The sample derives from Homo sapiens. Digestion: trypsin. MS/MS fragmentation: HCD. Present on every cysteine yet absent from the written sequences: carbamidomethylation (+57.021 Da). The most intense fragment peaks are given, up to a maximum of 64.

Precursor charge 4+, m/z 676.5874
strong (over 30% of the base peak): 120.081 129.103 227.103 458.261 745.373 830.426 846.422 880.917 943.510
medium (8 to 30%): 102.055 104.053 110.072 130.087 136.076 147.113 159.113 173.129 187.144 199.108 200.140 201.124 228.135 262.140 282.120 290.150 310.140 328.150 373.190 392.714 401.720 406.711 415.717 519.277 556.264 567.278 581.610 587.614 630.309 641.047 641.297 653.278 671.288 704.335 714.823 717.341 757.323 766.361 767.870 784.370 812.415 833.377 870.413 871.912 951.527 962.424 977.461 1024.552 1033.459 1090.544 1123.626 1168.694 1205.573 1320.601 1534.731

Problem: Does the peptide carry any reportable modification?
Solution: Modifications to report: none.

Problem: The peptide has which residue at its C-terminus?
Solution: It is lysine (K).

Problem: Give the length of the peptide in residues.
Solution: Peptide length = 23 residues.

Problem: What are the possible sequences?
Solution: KKDEESLIPETIDDLMTPEEKDK
Match confidence: very high, 99%

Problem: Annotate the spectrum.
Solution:
| m/z | ion |
|---|---|
| 102.055 | Imm-E |
| 104.053 | Imm-M |
| 129.103 | b2++ |
| 130.087 | y1-NH3+ |
| 147.113 | y1+ |
| 173.129 | internal SL-CO |
| 199.108 | internal TP |
| 201.124 | internal SL |
| 227.103 | internal PE |
| 262.140 | y2+ |
| 310.140 | internal PET-H2O |
| 328.150 | internal PET |
| 373.190 | y6++ |
| 406.711 | b7-H2O++ |
| 415.717 | b7++ |
| 519.277 | y4+ |
| 556.264 | internal PETID |
| 587.614 | y15+++ |
| 630.309 | b5+ |
| 671.288 | internal PETIDD |
| 717.341 | b6+ |
| 745.373 | y6+ |
| 767.870 | y13++ |
| 812.415 | b7-H2O+ |
| 830.426 | b7+ |
| 846.422 | y7+ |
| 871.912 | y15-H2O++ |
| 880.917 | y15++ |
| 943.510 | b8+ |
| 977.461 | y8+ |
| 1090.544 | y9+ |
| 1205.573 | y10+ |
| 1320.601 | y11+ |
| 1534.731 | y13+ |

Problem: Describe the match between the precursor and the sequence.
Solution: Using the theoretical m/z of 676.5875, one obtains an error of -0.1 ppm.

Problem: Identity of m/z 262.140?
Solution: m/z 262.140 is labelled y2+, which refers to the last 2 residues (DK), charge 1+.

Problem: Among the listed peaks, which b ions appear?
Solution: b2, b5, b6, b7 and b8.